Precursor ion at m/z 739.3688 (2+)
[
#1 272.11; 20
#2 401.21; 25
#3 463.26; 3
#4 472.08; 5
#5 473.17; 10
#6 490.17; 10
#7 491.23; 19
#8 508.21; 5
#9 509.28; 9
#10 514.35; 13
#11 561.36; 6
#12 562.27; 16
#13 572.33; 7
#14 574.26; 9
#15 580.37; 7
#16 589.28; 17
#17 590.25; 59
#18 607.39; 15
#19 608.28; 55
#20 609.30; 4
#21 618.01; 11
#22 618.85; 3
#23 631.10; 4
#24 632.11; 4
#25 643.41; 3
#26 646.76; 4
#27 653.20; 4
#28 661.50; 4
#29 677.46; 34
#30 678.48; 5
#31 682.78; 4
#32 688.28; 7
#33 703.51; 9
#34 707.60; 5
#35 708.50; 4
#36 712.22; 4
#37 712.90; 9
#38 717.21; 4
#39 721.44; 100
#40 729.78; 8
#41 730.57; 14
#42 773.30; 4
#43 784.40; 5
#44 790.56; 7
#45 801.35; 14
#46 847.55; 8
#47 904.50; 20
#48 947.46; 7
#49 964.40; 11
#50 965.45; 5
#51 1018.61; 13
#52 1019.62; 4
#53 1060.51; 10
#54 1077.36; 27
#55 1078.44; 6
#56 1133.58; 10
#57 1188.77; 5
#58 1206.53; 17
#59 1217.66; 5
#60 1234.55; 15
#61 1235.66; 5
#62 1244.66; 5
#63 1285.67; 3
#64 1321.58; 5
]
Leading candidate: GVSTDNGGLYIEPR
Est. probability: 0.99
PTMs: none
Chemical formula: C63H100N18O23
Monoisotopic mass: 1476.7209 Da
Termini: one end was not made by the enzyme
Ions assigned:
[
#1 272.11; 20 [y2]
#2 401.21; 25 [y3]
#3 463.26; 3 [n/a]
#4 472.08; 5 [n/a]
#5 473.17; 10 [n/a]
#6 490.17; 10 [n/a]
#7 491.23; 19 [n/a]
#8 508.21; 5 [n/a]
#9 509.28; 9 [n/a]
#10 514.35; 13 [y4]
#11 561.36; 6 [n/a]
#12 562.27; 16 [n/a]
#13 572.33; 7 [n/a]
#14 574.26; 9 [b6]
#15 580.37; 7 [n/a]
#16 589.28; 17 [n/a]
#17 590.25; 59 [n/a]
#18 607.39; 15 [n/a]
#19 608.28; 55 [n/a]
#20 609.30; 4 [n/a]
#21 618.01; 11 [y11^2]
#22 618.85; 3 [n/a]
#23 631.10; 4 [n/a]
#24 632.11; 4 [n/a]
#25 643.41; 3 [n/a]
#26 646.76; 4 [n/a]
#27 653.20; 4 [n/a]
#28 661.50; 4 [y12^2]
#29 677.46; 34 [y5]
#30 678.48; 5 [y5+i]
#31 682.78; 4 [n/a]
#32 688.28; 7 [b8]
#33 703.51; 9 [n/a]
#34 707.60; 5 [n/a]
#35 708.50; 4 [n/a]
#36 712.22; 4 [n/a]
#37 712.90; 9 [n/a]
#38 717.21; 4 [n/a]
#39 721.44; 100 [n/a]
#40 729.78; 8 [n/a]
#41 730.57; 14 [precursor-H2O^2]
#42 773.30; 4 [n/a]
#43 784.40; 5 [b9-NH3]
#44 790.56; 7 [y6]
#45 801.35; 14 [b9]
#46 847.55; 8 [y7]
#47 904.50; 20 [y8]
#48 947.46; 7 [b10-NH3]
#49 964.40; 11 [b10]
#50 965.45; 5 [b10+i]
#51 1018.61; 13 [y9]
#52 1019.62; 4 [y9+i]
#53 1060.51; 10 [b11-NH3]
#54 1077.36; 27 [b11]
#55 1078.44; 6 [b11+i]
#56 1133.58; 10 [y10]
#57 1188.77; 5 [n/a]
#58 1206.53; 17 [b12]
#59 1217.66; 5 [y11-NH3]
#60 1234.55; 15 [y11]
#61 1235.66; 5 [y11+i]
#62 1244.66; 5 [n/a]
#63 1285.67; 3 [b13-H2O]
#64 1321.58; 5 [y12]
]

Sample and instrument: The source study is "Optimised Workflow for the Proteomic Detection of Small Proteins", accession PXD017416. Sample conditions: organism: Bacillus subtilis; strain: 168 trp+; material: cells; extract: Arg-C digest; method: LTQ Orbitrap Elite, CID. The technique used to fragment the peptides was CID. Low-resolution MS/MS; allow 0.5 m/z on fragment masses.